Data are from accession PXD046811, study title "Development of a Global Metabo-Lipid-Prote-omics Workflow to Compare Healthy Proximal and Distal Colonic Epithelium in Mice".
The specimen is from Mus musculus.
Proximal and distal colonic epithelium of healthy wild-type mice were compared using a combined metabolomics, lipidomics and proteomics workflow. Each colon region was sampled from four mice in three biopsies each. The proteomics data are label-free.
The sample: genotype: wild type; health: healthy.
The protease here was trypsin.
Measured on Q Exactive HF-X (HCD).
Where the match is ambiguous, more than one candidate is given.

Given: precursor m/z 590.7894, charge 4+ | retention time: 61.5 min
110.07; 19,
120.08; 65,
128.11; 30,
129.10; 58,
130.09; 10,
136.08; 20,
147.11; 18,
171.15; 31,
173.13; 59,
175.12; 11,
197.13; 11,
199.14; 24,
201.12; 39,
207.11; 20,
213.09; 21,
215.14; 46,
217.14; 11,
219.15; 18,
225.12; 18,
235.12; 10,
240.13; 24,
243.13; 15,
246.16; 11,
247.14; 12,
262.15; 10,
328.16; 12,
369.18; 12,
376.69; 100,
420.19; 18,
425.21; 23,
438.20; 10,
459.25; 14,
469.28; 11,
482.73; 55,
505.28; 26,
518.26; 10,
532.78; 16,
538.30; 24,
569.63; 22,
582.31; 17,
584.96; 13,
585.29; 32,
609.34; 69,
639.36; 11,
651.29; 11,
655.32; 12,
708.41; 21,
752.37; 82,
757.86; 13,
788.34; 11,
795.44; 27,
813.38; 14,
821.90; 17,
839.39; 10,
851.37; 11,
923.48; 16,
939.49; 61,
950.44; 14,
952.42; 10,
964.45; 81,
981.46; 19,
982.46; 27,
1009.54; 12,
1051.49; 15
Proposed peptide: VTGLYKDNC(cam)VFVPDPHQNEK (90%)
Mods: carbamidomethylation on C9
Elemental formula: C104H158N28O33S
Calculated mass: 2359.1267 Da
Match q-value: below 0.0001
Source protein: Calcium-activated chloride channel regulator 1 (Clca1, Q9D7Z6)
Taxon: Mus musculus
Order not shown by the fragments: V1-T2, G3-C9, V10-V12, P13-D14, Q17-E19
Annotation: Imm-H at 110.07; Imm-F at 120.08; y1-H2O at 129.10; y1-NH3 at 130.09; Imm-Y at 136.08; y1 at 147.11; a2 at 173.13; b2 at 201.12; b3-H2O at 240.13; y5++ at 328.16; y6++ at 376.69; y8++ at 482.73; y4 at 518.26; y5 at 655.32; y6 at 752.37; y8 at 964.45; b9 at 1051.49
Looks chimeric with: ELGSSVALYSR, 2+, precursor 591.31. Ions: y1 at 175.12; b2 at 243.13; y2 at 262.15; y3 at 425.21; y4 at 538.30; y5 at 609.34; y6 at 708.41; y7 at 795.44; y9 at 939.49